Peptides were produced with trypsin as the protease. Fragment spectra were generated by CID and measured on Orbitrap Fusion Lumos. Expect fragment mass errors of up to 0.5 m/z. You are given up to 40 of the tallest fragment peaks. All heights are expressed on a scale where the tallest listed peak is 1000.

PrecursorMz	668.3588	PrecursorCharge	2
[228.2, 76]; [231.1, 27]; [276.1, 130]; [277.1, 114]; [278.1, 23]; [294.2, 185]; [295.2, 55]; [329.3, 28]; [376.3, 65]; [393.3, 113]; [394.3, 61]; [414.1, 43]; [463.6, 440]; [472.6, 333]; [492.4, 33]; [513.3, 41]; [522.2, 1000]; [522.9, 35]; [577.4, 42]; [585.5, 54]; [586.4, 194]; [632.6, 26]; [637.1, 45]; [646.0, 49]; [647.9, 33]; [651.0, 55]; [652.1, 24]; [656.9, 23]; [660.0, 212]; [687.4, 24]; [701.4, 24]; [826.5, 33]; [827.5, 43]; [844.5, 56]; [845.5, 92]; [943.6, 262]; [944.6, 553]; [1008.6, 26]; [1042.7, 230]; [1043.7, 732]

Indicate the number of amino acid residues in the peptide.
11 residues in total.

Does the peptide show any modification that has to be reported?
Yes - a TMT 6/10/11-plex tag on the N-terminus.

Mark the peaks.
276.1 -> y2-H2O; 294.2 -> y2; 329.3 -> b1; 376.3 -> y3-NH3; 393.3 -> y3; 492.4 -> y4; 585.5 -> b4; 826.5 -> b7-H2O; 827.5 -> b7-NH3; 844.5 -> b7; 943.6 -> b8; 1042.7 -> b9

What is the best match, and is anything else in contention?
[+229.1629]-VAGQDGSVVQF 99%

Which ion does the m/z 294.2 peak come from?
That peak, m/z 294.2, is y2: the last 2 residues (QF), charge 1+.